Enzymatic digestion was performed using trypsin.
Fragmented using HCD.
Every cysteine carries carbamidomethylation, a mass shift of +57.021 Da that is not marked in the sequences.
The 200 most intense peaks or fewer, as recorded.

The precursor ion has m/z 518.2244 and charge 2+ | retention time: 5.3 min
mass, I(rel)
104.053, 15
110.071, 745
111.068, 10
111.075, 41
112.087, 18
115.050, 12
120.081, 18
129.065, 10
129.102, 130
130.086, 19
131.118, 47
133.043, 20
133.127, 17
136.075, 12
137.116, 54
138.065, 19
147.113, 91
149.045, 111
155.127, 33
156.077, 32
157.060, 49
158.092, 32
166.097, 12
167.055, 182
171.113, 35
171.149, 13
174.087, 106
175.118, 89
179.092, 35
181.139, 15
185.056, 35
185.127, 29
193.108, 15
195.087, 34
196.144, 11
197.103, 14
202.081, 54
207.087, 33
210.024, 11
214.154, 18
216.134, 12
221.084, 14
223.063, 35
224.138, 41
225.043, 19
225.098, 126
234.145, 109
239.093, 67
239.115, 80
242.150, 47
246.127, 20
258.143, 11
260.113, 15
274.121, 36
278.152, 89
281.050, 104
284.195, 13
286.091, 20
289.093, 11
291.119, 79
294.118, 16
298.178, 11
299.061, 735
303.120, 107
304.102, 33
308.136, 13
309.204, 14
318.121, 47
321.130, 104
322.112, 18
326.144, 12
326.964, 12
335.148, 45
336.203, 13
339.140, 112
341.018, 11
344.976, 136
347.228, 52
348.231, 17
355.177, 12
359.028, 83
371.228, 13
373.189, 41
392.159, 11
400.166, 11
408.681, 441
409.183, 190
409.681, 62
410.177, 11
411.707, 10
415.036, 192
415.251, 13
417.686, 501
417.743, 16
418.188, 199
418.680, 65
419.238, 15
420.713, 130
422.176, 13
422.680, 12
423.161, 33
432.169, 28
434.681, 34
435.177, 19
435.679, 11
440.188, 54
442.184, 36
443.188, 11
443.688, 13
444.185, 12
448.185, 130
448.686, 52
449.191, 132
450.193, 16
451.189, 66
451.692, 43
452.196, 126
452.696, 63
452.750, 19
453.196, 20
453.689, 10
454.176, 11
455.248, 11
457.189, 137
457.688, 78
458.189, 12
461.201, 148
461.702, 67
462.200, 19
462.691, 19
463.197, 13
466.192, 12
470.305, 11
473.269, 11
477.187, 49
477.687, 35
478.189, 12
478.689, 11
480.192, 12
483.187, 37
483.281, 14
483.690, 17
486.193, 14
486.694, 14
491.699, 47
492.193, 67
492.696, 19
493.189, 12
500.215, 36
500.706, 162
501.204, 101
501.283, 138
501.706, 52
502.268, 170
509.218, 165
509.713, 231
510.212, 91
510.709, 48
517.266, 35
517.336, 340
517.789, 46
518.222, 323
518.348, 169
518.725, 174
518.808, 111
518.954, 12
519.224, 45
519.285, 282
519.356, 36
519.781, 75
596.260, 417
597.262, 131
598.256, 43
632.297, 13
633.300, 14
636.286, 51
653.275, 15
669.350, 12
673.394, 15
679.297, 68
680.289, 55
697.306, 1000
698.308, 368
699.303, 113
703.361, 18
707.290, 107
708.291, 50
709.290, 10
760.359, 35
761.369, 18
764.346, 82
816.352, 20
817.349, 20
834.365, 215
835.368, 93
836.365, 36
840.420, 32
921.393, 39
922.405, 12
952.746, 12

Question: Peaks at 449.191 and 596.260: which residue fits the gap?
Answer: Gap of 147.069 observed, consistent with residue mass 147.068 for phenylalanine (F).

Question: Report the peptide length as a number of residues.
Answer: The peptide is 8 residues long.

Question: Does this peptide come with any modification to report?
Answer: No modification to report.

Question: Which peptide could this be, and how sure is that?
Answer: NSHTFNCR
ID confidence: 0.99
Also possible: none

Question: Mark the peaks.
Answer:
| m/z | ion |
|---|---|
| 697.306 | y5 |
| 110.071 | imm. H |
| 417.686 | y6(2+) |
| 408.681 | y6-H2O(2+) |
| 596.260 | y4 |
| 698.308 | y5 isotope |
| 518.222 | p(2+) |
| 509.713 | p-NH3(2+) |
| 834.365 | y6 |
| 418.188 | y6(2+) isotope |
| 409.183 | y6-H2O(2+) isotope |
| 518.725 | p(2+) isotope |
| 509.218 | p-H2O(2+) |
| 461.201 | y7(2+) |
| 449.191 | y3 |
| 597.262 | y4 isotope |
| 225.098 | internal SH |
| 452.196 | y7-H2O(2+) |
| 339.140 | b3 |
| 174.087 | a2 |
| 321.130 | b3-H2O |
| 835.368 | y6 isotope |
| 510.212 | p-NH3(2+) isotope |
| 175.118 | y1 |
| 239.115 | internal HT |
| 679.297 | y5-H2O |
| 461.702 | y7(2+) isotope |
| 452.696 | y7-H2O(2+) isotope |
| 409.681 | y6-H2O(2+) 2nd isotope |
| 440.188 | b4 |
| 202.081 | b2 |
| 318.121 | y2-NH3 |
| 335.148 | y2 |
| 519.224 | p(2+) 2nd isotope |
| 111.075 | imm. H isotope |
| 921.393 | y7 |
| 836.365 | y6 2nd isotope |
| 185.056 | b2-NH3 |
| 423.161 | b4-NH3 |
| 207.087 | internal SH-H2O |
| 158.092 | y1-NH3 |
| 432.169 | y3-NH3 |
| 133.043 | imm. C(cam) |
| 816.352 | y6-H2O |
| 453.196 | y7-H2O(2+) 2nd isotope |
| 817.349 | y6-H2O isotope |
| 462.200 | y7(2+) 2nd isotope |
| 112.087 | imm. R-NH3 |
| 322.112 | b3-NH3 |
| 120.081 | imm. F |
| 450.193 | y3 isotope |
| 197.103 | internal SH-CO |
| 308.136 | internal SHT-H2O |
| 422.176 | b4-H2O |
| 326.144 | internal SHT |

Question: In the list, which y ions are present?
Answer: y1, y2, y3, y4, y5, y6 and y7.